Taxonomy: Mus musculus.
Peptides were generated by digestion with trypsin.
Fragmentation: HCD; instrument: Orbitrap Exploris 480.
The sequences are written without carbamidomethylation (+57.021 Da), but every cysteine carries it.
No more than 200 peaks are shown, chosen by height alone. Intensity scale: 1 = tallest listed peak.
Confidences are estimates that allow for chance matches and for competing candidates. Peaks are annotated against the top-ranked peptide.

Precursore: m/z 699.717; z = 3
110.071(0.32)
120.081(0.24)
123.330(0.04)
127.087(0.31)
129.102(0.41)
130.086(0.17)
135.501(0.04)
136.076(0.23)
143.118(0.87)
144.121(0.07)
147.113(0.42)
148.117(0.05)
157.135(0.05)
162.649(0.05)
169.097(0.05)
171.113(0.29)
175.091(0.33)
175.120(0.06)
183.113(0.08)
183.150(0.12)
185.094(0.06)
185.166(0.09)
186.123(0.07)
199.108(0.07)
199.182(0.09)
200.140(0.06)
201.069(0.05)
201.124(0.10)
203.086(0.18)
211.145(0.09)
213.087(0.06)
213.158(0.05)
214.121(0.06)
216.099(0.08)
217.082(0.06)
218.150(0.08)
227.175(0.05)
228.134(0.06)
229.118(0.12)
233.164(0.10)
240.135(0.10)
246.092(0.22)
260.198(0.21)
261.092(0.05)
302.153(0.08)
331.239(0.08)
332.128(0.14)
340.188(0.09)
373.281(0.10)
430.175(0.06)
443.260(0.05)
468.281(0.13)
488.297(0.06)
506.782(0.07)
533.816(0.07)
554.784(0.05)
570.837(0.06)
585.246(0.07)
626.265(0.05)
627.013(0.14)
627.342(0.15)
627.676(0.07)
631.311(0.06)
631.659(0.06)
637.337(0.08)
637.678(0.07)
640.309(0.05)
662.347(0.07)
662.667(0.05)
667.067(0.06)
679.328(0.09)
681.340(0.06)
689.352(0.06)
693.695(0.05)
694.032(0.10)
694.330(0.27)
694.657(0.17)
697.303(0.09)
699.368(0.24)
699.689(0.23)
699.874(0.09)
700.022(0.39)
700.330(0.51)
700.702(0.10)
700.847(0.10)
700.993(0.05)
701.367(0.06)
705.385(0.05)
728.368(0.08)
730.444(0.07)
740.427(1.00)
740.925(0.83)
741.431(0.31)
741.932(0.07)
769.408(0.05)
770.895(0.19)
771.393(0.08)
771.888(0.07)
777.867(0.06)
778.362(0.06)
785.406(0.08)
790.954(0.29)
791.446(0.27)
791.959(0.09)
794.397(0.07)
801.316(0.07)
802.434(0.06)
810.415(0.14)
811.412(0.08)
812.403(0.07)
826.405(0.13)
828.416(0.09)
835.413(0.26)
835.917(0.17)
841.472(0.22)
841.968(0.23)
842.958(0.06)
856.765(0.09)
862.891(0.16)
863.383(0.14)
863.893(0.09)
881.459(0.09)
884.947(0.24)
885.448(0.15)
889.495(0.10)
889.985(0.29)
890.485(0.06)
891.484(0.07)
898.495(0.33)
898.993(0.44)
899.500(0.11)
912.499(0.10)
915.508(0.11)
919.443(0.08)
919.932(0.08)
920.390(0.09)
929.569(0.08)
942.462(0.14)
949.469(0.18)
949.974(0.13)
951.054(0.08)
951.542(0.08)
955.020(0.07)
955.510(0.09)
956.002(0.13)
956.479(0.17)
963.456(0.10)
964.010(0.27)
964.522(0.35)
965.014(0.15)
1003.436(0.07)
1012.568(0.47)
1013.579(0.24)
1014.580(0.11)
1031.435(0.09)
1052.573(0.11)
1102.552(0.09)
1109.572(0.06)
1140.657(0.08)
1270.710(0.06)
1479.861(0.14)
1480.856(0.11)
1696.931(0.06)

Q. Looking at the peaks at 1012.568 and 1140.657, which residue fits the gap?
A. Between the peaks lies a gap of 128.089, matching lysine (K), for which the residue mass is 128.095.

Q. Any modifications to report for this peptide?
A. No.

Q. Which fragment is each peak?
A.
| m/z | ion |
|---|---|
| 129.102 | y1-H2O |
| 130.086 | y1-NH3 |
| 143.118 | a2 |
| 144.121 | a2 13C |
| 147.113 | y1 |
| 148.117 | y1 13C |
| 171.113 | b2 |
| 260.198 | y2 |
| 302.153 | b3 |
| 340.188 | internal PLE |
| 373.281 | y3 |
| 468.281 | internal PLEK |
| 506.782 | y9²⁺ |
| 570.837 | y10²⁺ |
| 694.032 | p-NH3³⁺ |
| 740.427 | y13²⁺ |
| 740.925 | y13²⁺ 13C |
| 741.431 | y13²⁺ 13C2 |
| 741.932 | y13²⁺ 13C3 |
| 790.954 | y14²⁺ |
| 810.415 | b8-H2O |
| 811.412 | b8-H2O 13C |
| 828.416 | b8 |
| 841.472 | y15²⁺ |
| 841.968 | y15²⁺ 13C |
| 889.495 | y16-H2O²⁺ |
| 889.985 | y16-NH3²⁺ |
| 890.485 | y16-NH3²⁺ 13C |
| 898.495 | y16²⁺ |
| 898.993 | y16²⁺ 13C |
| 899.500 | y16²⁺ 13C2 |
| 915.508 | y8 |
| 955.020 | y17-H2O²⁺ |
| 955.510 | y17-NH3²⁺ |
| 964.010 | y17²⁺ |
| 1012.568 | y9 |
| 1013.579 | y9 13C |
| 1014.580 | y9 13C2 |
| 1140.657 | y10 |
| 1479.861 | y13 |
| 1480.856 | y13 13C |

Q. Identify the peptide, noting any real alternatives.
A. GIMNTTPLEKPENLADILK
Reliability: 0.99

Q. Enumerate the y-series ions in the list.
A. y1, y2, y3, y8, y9, y10, y13, y14, y15, y16 and y17.

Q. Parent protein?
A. Protein TASOR (Tasor, Q69ZR9), residues 503 to 521.